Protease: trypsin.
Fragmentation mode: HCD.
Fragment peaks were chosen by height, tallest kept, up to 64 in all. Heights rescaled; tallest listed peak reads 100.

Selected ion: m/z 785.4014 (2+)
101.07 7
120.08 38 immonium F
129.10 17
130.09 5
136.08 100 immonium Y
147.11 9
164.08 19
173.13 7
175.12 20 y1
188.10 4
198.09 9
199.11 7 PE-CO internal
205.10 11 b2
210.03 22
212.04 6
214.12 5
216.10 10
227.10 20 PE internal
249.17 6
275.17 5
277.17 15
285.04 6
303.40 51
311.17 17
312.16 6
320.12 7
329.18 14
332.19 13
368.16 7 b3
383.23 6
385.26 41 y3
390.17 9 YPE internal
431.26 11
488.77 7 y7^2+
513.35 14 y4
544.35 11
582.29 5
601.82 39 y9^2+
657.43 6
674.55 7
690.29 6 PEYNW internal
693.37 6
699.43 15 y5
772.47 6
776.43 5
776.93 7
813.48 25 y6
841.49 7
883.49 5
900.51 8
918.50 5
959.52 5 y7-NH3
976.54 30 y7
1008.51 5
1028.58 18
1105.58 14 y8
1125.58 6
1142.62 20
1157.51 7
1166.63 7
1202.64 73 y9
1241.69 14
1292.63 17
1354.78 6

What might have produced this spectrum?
{"FGYPEYNWKPLR": "high"}

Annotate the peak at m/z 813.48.
That peak, m/z 813.48, is y6: the last 6 residues (NWKPLR), charge 1+.

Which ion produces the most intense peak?
The signal at m/z 136.08 is annotated immonium Y: the immonium ion of tyrosine.

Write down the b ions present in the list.
b2 and b3.

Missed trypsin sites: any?
None present.